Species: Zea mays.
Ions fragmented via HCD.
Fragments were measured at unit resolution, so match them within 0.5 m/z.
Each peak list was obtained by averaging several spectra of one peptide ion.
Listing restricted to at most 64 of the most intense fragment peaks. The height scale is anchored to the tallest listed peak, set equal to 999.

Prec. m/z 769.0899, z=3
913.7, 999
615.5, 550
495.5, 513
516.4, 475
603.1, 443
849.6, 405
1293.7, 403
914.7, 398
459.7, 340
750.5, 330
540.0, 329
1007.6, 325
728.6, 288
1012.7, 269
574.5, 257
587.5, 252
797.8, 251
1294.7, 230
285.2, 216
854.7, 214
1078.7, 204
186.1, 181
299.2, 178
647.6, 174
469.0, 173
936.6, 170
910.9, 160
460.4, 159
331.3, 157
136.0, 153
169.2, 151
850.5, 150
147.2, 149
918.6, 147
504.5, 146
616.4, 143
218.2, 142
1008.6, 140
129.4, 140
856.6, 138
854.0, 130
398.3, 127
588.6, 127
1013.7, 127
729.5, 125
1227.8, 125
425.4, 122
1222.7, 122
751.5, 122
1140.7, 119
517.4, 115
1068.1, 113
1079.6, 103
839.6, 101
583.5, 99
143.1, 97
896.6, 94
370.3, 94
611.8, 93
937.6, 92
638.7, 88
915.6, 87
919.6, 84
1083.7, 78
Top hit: (ac)-KGEFVFVSAASGAVGQIVGQLAK
How sure: confident, 98%
Also possible: none in contention
Explained intensity: 72% | Order not shown by the fragments: G2-F6, G19-Q20
Fragment assignments: 147.2 y1, 218.2 y2, 331.3 y3, 516.4 y5, 615.5 y6, 728.6 y7, 856.6 y8, 913.7 y9, 1012.7 y10, 1083.7 y11, 1140.7 y12, 1227.8 y13, 1068.1 y22(2+), 750.5 b6, 849.6 b7, 425.4 b7(2+), 936.6 b8, 469.0 b8(2+), 1007.6 b9, 1078.7 b10, 540.0 b10(2+), 583.5 b11(2+), 1222.7 b12, 611.8 b12(2+), 1293.7 b13, 647.6 b13(2+), 839.6 y8-17, 896.6 y9-17, 918.6 b8-18, 574.5 b11-18(2+), 603.1 b12-18(2+), 638.7 b13-18(2+), 504.5 b9(2+) or b4, 517.4 y5+i, 616.4 y6+i, 729.5 y7+i, 751.5 b6+i, 850.5 b7+i, 914.7 y9+i, 937.6 b8+i, 1008.6 b9+i, 1013.7 y10+i, 1079.6 b10+i, 1294.7 b13+i